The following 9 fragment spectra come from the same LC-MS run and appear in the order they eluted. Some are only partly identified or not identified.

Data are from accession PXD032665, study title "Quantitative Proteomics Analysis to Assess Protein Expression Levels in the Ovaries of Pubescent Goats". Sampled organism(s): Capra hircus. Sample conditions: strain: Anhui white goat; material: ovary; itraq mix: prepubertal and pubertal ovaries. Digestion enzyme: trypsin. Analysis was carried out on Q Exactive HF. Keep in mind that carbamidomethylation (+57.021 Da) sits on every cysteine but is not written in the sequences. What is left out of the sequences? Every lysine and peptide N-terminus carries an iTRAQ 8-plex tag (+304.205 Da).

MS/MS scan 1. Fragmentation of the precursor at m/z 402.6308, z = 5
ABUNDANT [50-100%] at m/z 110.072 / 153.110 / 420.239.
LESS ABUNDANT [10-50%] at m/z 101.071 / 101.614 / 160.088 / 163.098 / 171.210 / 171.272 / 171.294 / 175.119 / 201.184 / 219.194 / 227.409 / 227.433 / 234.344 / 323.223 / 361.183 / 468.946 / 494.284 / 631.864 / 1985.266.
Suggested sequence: unidentified

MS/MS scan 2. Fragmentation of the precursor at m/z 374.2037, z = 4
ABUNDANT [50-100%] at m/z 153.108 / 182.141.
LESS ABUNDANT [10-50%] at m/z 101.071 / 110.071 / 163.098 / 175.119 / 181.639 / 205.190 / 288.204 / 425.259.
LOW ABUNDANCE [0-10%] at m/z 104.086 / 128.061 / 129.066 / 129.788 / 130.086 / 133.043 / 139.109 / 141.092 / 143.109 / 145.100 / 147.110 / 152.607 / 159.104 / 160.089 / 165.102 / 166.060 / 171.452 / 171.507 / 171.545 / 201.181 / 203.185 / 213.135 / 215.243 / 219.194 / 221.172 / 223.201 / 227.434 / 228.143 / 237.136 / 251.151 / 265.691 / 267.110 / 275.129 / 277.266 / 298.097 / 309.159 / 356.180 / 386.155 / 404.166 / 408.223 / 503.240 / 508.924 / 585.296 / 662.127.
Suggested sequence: none found

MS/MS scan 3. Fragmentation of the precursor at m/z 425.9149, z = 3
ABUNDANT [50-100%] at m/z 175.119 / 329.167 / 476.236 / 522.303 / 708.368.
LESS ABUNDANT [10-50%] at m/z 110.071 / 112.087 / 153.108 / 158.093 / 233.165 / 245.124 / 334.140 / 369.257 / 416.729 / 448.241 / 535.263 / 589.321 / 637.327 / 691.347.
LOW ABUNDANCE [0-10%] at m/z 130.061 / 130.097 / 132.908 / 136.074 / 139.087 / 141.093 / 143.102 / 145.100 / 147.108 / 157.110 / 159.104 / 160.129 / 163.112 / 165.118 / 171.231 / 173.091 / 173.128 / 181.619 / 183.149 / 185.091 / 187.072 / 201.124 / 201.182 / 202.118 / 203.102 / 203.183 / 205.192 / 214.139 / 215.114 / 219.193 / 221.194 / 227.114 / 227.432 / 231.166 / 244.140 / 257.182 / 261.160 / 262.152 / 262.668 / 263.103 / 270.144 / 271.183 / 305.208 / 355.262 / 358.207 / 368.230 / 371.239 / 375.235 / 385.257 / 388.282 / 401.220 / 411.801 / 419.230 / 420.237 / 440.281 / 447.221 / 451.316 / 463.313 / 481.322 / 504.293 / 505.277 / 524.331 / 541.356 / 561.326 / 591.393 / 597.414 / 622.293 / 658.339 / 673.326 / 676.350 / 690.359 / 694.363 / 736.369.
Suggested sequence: DDSLPIRR
Assignment confidence: weak
Not ruled out: none
Annotation: 175.119 y1; 158.093 y1-NH3; 112.087 imm R-NH3; 535.263 b2; 524.331 y4-NH3; 420.237 b1; 271.183 y4++; 371.239 y6++; 214.139 y3-NH3++; 541.356 y4; 622.293 b3; 262.668 y4-NH3++; 157.110 y1-H2O

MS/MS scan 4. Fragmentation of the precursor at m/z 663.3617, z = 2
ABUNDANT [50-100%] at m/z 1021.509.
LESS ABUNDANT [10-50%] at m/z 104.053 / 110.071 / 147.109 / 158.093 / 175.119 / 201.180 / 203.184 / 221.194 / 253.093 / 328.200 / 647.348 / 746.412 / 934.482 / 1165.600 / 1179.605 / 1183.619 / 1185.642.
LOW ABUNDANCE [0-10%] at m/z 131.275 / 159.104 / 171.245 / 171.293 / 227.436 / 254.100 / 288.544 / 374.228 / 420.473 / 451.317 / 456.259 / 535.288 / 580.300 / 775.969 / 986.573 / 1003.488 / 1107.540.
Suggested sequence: unidentified

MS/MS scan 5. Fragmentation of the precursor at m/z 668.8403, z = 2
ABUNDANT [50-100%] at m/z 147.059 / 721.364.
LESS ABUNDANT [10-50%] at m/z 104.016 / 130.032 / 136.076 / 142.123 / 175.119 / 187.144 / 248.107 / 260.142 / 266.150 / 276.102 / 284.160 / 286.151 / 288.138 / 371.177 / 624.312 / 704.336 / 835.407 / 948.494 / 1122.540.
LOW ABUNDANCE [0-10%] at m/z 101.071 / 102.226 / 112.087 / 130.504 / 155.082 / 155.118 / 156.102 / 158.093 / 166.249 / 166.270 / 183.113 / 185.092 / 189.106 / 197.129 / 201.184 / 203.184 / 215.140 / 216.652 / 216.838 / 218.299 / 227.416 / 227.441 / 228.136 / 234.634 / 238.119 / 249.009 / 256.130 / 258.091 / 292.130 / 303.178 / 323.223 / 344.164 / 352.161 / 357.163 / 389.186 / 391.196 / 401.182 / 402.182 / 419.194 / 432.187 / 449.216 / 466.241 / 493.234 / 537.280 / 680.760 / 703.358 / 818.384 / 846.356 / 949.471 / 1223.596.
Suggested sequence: no peptide assigned

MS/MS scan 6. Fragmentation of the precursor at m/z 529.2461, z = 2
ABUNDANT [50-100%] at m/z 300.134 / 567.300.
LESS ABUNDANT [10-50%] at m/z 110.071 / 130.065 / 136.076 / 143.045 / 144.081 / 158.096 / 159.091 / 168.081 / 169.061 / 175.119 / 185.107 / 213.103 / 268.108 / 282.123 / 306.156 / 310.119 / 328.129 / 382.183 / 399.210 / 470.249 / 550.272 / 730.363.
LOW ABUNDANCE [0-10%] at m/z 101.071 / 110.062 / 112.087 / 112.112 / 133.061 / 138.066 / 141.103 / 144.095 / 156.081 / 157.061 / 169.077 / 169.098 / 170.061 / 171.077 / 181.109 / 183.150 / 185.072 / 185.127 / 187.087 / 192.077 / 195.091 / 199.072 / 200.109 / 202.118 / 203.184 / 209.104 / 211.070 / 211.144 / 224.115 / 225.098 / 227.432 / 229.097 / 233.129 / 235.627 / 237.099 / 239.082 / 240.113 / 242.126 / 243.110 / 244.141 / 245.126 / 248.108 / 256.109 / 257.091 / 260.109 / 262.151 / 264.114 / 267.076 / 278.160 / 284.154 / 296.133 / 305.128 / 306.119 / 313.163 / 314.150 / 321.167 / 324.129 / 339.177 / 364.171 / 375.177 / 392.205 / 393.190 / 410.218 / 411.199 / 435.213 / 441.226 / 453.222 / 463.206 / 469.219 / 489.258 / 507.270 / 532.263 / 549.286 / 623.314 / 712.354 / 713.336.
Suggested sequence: none found

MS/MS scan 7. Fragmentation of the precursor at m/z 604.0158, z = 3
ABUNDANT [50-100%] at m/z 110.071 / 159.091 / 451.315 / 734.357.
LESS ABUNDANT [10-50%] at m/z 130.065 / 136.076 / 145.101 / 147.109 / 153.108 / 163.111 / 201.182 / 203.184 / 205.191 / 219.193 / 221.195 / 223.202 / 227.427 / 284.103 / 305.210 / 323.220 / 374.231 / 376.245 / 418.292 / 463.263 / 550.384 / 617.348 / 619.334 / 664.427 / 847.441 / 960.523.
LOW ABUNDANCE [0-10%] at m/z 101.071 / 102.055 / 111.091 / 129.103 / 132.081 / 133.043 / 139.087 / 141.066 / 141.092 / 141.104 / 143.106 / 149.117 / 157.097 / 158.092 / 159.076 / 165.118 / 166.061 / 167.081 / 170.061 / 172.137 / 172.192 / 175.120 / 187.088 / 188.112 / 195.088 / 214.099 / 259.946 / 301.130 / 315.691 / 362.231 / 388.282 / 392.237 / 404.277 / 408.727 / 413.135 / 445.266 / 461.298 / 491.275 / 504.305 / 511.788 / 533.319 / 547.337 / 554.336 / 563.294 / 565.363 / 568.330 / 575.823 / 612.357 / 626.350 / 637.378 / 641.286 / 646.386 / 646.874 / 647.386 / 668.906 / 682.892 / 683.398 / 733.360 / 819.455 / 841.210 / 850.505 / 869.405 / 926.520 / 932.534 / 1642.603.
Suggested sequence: no reliable match

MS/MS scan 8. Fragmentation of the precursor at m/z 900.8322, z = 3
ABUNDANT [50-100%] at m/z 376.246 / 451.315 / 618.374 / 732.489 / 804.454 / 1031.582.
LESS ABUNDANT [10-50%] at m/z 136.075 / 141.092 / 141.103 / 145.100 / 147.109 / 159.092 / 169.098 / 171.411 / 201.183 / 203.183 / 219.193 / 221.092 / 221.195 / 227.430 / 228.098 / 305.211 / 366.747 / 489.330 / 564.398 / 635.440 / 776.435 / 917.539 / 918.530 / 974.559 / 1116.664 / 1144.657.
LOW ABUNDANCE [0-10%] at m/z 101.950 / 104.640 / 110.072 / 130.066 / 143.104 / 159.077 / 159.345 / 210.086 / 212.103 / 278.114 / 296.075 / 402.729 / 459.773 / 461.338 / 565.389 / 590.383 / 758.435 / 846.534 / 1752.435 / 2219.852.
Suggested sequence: no reliable match

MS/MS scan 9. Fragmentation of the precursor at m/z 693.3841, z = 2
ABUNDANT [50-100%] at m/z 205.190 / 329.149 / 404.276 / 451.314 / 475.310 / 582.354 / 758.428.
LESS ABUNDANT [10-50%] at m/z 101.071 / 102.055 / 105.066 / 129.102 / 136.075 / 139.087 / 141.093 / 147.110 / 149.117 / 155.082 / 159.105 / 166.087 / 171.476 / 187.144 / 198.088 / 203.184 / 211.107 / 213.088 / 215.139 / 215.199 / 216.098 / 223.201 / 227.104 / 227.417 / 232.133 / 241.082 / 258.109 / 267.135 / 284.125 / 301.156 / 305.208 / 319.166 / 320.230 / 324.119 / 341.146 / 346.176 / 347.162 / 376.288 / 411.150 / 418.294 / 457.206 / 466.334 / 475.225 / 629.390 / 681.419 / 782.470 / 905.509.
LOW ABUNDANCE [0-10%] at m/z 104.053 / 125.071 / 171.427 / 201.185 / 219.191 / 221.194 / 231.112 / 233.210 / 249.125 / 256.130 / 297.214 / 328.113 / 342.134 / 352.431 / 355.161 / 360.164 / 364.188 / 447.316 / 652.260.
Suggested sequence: VAPGEFTITF
Assignment confidence: moderate
Not ruled out: none
Annotation: 475.310 b2; 404.276 b1; 758.428 b5; 166.087 y1; 267.135 y2; 284.125 PGE internal; 629.390 b4; 905.509 b6; 376.288 a1; 102.055 imm E; 249.125 y2-H2O; 447.316 a2; 355.161 APGE internal